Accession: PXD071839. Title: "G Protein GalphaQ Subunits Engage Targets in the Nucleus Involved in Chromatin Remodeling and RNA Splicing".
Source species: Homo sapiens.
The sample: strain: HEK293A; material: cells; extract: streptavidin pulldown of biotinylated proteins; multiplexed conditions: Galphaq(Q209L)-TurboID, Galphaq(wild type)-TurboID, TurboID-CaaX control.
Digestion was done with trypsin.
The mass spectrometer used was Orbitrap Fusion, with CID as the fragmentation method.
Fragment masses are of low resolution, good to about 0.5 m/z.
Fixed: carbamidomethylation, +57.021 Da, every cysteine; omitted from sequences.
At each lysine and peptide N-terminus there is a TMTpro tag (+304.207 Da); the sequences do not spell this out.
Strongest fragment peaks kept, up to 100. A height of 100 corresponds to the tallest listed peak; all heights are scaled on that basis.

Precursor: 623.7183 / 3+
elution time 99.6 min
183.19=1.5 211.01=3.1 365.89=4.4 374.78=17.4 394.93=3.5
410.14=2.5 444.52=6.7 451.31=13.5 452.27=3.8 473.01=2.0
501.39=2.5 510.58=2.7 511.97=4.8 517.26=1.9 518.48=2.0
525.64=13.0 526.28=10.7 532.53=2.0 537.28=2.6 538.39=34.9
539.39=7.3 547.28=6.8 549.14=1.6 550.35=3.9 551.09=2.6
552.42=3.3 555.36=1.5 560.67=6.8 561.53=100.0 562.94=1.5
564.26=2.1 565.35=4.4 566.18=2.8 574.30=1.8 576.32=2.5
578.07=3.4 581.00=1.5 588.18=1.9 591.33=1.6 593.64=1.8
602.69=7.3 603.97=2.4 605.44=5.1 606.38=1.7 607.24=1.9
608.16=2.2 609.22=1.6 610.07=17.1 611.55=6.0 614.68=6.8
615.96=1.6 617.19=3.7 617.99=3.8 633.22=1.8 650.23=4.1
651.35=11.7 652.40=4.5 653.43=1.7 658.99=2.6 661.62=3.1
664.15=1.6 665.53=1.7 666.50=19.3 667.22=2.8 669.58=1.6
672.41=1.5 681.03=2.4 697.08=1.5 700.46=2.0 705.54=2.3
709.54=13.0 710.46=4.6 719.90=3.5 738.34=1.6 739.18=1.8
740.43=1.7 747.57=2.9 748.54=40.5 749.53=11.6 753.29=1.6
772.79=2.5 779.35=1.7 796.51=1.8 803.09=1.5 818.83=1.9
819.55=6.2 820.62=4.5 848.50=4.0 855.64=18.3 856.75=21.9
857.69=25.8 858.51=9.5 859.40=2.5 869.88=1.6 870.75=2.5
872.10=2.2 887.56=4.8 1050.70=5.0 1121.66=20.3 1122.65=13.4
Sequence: REVVVYAPLSK 99%
Formula: C74[13C]14H147N17[15N]4O22
Monoisotopic mass: 1868.1381 Da
Precursor error: -2.7 ppm
Intensity explained: 52%
Bonds covered: 6 of 10
Organism: Homo sapiens
Measured neutral mass: 1868.133 Da
Ions assigned: 374.78 y4++, 451.31 y1, 452.27 y1 isotope, 525.64 b6++, 538.39 y2, 539.39 y2 isotope, 561.53 b7++, 610.07 b8++, 651.35 y3, 652.40 y3 isotope, 666.50 b9++, 748.54 y4, 749.53 y4 isotope, 819.55 y5, 887.56 b5, 1050.70 b6, 1121.66 b7, 1122.65 b7 isotope